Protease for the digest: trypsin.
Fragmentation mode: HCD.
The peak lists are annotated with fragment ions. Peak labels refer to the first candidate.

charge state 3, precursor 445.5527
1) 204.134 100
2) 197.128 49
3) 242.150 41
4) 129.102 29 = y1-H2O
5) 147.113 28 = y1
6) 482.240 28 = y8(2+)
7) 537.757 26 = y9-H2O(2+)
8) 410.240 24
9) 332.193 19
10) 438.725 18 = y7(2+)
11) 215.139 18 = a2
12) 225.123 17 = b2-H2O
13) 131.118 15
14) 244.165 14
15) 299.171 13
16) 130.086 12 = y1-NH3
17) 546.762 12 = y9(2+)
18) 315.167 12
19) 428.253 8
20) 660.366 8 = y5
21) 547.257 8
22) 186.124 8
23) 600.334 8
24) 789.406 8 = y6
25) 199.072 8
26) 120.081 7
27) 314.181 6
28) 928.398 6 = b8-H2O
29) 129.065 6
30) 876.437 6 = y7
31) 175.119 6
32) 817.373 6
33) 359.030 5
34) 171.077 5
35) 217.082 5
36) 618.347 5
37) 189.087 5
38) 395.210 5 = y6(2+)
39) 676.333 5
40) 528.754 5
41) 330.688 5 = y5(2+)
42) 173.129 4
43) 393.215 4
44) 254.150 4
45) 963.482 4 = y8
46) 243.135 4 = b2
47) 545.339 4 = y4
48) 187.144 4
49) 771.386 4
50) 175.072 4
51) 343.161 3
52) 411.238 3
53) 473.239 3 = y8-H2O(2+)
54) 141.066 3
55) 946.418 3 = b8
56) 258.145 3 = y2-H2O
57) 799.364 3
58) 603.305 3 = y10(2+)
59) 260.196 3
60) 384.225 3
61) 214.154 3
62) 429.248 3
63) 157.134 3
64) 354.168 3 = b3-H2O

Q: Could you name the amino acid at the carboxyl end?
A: That is lysine (K).

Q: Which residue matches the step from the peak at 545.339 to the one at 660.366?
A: The gap equals 115.027 and corresponds to aspartate (D), which has a residue mass of 115.027.

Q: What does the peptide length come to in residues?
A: 11 residues.

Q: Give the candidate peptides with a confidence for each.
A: ELESSEDRLEK
Certainty: 0.99

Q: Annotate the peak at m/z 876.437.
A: m/z 876.437 is y7: the last 7 residues (SEDRLEK), charge 1+.